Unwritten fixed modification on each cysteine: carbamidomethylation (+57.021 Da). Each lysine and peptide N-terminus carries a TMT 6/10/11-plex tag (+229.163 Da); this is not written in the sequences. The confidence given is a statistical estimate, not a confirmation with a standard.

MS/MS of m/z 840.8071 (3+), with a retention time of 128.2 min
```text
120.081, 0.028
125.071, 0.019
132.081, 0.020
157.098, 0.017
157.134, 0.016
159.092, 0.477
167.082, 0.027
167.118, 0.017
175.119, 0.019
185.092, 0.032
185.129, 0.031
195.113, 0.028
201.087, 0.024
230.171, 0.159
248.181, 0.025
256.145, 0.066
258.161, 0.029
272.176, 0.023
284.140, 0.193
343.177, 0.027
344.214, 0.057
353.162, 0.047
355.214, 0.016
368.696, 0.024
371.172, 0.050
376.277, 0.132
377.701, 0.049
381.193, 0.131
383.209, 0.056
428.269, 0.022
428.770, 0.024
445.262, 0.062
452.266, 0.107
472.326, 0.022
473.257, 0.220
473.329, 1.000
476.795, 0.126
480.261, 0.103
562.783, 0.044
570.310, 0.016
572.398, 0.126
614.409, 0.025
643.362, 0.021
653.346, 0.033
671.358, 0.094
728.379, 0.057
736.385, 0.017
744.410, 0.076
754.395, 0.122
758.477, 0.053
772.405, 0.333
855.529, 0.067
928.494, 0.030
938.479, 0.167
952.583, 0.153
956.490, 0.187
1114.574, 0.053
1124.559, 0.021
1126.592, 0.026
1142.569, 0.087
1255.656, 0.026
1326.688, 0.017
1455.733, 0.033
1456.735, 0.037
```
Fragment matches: 376.277 y1 +K, 473.329 y2 +P, 572.398 y3 +V, 758.477 y4 +W, 855.529 y5 +P, 428.269 y5++, 952.583 y6 +P, 476.795 y6++, 344.214 b1 +N, 473.257 b2 +E, 570.310 b3 +P, 671.358 b4 +T, 772.405 b5 +T, 956.490 b7 +PS, 1142.569 b8 +W, 1255.656 b9 +L, 1326.688 b10 +A, 1455.733 b11 +E, 653.346 b4-H2O, 754.395 b5-H2O, 938.479 b7-H2O, 1124.559 b8-H2O, 445.262 a2, 643.362 a4, 744.410 a5, 928.494 a7, 1114.574 a8, 157.098 int. PS-CO, 157.134 int. LA-CO, 167.082 int. PS-H2O, 167.118 int. PP-CO, 185.092 int. PS, 185.129 int. LA, 195.113 int. PP, 201.087 int. AE, 256.145 int. PW-CO, 284.140 int. PW, 353.162 int. PSW-H2O, 371.172 int. PSW, 381.193 int. PPW, 383.209 int. PWV, 480.261 int. PPWV, 159.092 imm(W), 230.171 cleaved tag, 1456.735 b11 13C
Peptide: NEPTTPSWLAEIPPWVPK, 99%
Mods: only the fixed ones; Elemental formula: C114[13C]8H184N24[15N]2O31; Calculated mass: 2519.3830 Da; Bonds covered: 16 of 17; Protein's organism: Mus musculus; Residues whose order the peaks leave open: P6-S7

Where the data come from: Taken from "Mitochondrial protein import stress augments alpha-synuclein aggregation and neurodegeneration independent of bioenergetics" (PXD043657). Species sampled: Mus musculus. The sample: material: spinal cord, Triton X-100 insoluble fraction; extract: 0.5% Triton X-100 insoluble fraction. The peptides come from proteins digested with trypsin. MS/MS acquired on Orbitrap Fusion Lumos.